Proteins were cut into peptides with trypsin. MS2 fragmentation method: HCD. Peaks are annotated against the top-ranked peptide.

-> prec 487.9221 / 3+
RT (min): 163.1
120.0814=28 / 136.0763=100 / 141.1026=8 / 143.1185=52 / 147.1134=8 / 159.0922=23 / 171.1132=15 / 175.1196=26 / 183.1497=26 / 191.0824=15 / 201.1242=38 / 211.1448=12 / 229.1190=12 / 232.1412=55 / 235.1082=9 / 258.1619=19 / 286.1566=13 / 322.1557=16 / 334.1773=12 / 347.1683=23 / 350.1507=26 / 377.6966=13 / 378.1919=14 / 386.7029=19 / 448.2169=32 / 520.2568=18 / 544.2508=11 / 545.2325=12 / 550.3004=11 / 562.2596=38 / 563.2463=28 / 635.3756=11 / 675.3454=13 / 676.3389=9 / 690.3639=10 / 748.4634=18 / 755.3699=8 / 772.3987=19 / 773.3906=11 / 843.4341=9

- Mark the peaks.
  imm Y (136.0763), a(2) (143.1185), imm W (159.0922), b(2) (171.1132), y(1) (175.1196), int PL-CO (183.1497), int PL (211.1448), y(2) (232.1412), int WV-CO (258.1619), int WV (286.1566), int YW-CO (322.1557), b(3) (334.1773), y(3) (347.1683), int YW (350.1507), y(7)-H2O²⁺ (377.6966), y(7)-NH3²⁺ (378.1919), y(7)²⁺ (386.7029), y(4) (448.2169), b(4) (520.2568), y(5)-H2O (544.2508), y(5)-NH3 (545.2325), y(5) (562.2596), y(6) (675.3454), b(6) (690.3639), y(7)-NH3 (755.3699), y(7) (772.3987), y(8) (843.4341)

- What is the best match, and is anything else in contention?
  GLYWVAPLNTDGR (confident, 99%)

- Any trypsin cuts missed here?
  No.

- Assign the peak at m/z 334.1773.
  The identity of the m/z 334.1773 peak is b(3): the first 3 residues (GLY), charge 1+.

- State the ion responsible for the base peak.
  Ion imm Y is the peak at m/z 136.0763: the immonium ion of tyrosine.

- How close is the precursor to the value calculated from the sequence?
  Against the calculated m/z of 487.9210, the error is +2.2 ppm.